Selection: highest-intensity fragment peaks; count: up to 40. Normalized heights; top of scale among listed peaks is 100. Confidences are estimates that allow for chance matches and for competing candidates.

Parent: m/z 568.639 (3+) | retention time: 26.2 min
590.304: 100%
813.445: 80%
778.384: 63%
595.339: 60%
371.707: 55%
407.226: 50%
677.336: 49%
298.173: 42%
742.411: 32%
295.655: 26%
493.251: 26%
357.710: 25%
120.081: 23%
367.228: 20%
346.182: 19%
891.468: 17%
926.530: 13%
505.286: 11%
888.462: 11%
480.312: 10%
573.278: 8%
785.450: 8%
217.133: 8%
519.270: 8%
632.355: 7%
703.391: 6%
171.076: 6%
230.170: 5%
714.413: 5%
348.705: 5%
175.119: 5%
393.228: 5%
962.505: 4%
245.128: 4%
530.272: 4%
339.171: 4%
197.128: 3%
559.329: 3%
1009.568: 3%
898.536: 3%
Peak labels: {"175.119": "y1", "346.182": "y4", "493.251": "y5", "590.304": "y6", "295.655": "y6^2", "677.336": "y7", "339.171": "y7^2", "778.384": "y8", "891.468": "y9", "962.505": "y10", "367.228": "b1", "480.312": "b2", "595.339": "b3", "298.173": "b3^2", "742.411": "b4", "371.707": "b4^2", "813.445": "b5", "407.226": "b5^2", "926.530": "b6", "573.278": "y6-17", "1009.568": "b7-18", "505.286": "b7-18^2", "714.413": "a4", "785.450": "a5", "898.536": "a6", "217.133": "internal PF-28", "245.128": "internal PF", "120.081": "imm F", "230.170": "cleaved tag"}
Peptide: (tmt)-HIDFALTSPFGGGR
Conf.: 0.99
Modifications: a TMT 6/10/11-plex tag on the N-terminus
Molecular formula: C75[13C]4H119N20[15N]O21
Calculated mass: 1702.8994 Da
Intensity explained: 90%
Protein: 40S ribosomal protein s9-like protein (CTHT_0011770, G0S0Z4)
Position in protein: 153-166
Taxon: Chaetomium thermophilum
Order not shown by the fragments: none

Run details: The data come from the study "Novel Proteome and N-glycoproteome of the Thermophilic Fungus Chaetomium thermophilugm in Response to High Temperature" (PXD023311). The sample comes from Thermochaetoides thermophila. Sample conditions: strain: CGMCC 3.17990; material: mycelium; medium: CCM medium; time: 3 days growth; temperature: 30, 50 and 55 °C mixed in one TMT set; fraction: 3. The peptides result from digestion with trypsin. Acquired on Q Exactive Plus with HCD.